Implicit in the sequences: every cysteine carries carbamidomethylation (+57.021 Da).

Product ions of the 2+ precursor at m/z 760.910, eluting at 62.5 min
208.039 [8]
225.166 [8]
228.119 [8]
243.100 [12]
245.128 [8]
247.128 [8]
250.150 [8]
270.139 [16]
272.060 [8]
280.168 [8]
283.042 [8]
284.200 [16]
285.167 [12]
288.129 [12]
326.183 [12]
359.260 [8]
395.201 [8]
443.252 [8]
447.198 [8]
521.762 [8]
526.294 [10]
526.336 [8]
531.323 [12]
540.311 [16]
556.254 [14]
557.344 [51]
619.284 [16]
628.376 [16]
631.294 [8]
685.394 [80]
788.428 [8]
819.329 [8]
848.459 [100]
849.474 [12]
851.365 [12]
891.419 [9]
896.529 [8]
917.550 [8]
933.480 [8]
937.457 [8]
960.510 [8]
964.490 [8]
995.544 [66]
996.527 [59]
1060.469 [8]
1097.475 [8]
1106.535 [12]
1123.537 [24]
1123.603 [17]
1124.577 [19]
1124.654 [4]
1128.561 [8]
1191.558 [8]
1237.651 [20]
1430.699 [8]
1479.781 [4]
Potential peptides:
#1 LGINQFYGAPTAIR (confidence 99%)
Mods: none
Cleavages seen: 7 of 13
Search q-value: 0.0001
From protein: Acetyl-coenzyme A synthetase (acss1, A0A060W7F1)
Organism: Oncorhynchus mykiss
Order taken from the database: L1-I3, P10-R14
Peak assignments: 284.20 -> b3, 526.29 -> b5, 540.31 -> y5-NH3, 557.34 -> y5, 628.38 -> y6, 685.39 -> y7, 848.46 -> y8, 964.49 -> b9, 995.54 -> y9, 1123.60 -> y10, 1237.65 -> y11

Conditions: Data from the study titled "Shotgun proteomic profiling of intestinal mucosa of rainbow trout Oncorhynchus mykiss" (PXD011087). Sample organism: Oncorhynchus mykiss. Rainbow trout were bath-exposed to Yersinia ruckeri biotype 1 (CSF007-82) or biotype 2 (A7959-11), or mock-exposed to sterile broth, and the posterior intestinal mucosa was sampled to profile proteome changes. Pools of three fish form three biological replicates per group; these runs are the information-dependent acquisition runs at 3 days post exposure. The sample: material: posterior intestinal mucosa; treatment: mock exposure (sterile tryptic soya broth); time: 3 days post exposure; extract: FASP tryptic digest. enzyme=trypsin. Measured on TripleTOF 5600.